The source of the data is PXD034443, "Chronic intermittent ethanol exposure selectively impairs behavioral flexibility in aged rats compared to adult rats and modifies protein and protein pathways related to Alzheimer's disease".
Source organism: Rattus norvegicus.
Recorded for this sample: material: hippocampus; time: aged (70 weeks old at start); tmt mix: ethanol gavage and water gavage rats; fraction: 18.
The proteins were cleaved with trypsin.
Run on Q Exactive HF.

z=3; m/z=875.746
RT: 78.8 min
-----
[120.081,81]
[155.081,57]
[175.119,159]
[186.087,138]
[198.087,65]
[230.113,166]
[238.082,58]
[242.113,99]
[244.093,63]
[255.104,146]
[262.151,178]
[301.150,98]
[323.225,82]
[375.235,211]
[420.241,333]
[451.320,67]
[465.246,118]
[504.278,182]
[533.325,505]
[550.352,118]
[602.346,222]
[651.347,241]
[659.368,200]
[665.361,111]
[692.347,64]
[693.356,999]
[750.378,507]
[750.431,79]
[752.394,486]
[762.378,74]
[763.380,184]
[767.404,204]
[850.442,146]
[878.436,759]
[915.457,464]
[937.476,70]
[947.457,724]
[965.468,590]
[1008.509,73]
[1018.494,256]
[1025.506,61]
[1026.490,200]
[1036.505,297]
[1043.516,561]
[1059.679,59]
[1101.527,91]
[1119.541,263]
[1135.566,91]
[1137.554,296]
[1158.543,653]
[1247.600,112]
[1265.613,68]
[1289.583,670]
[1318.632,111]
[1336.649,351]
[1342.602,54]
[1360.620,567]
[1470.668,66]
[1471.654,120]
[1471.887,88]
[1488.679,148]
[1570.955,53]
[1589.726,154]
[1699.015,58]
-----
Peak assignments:
120.081: immonium F
175.119: y1
186.087: internal-GQ
230.113: internal-TQ
244.093: internal-DQ
262.151: y2
301.150: internal-ATQ
375.235: y3
420.241: b1
504.278: y4
533.325: b2
651.347: y5
665.361: a3
693.356: b3
750.378: b4
752.394: y6
850.442: a5
878.436: b5
915.457: y7
937.476: a6
947.457: b6-18
965.468: b6
1008.509: a7
1018.494: b7-18
1025.506: y8-18
1026.490: y8-17
1036.505: b7
1043.516: y8
1119.541: b8-18
1137.554: b8
1158.543: y9
1247.600: b9-18
1265.613: b9
1289.583: y10
1318.632: b10-18
1336.649: b10
1342.602: y11-18
1360.620: y11
1470.668: y12-18
1471.654: y12-17
1488.679: y12
1589.726: y13
Putative peptide: (+304.21)-DLC(+57.02)GQSATQAMDQYTFELSR
Match confidence: secure
Elemental formula: C104[13C]7H174N28[15N]2O39S2 | Theoretical neutral mass: 2624.2171 Da | Matched intensity: 84% | Protein match: Vitamin D-binding protein (Gc, P04276) | Location: 333-352 | Precursor neutral mass: 2624.216 Da | Residues the ladder does not order: none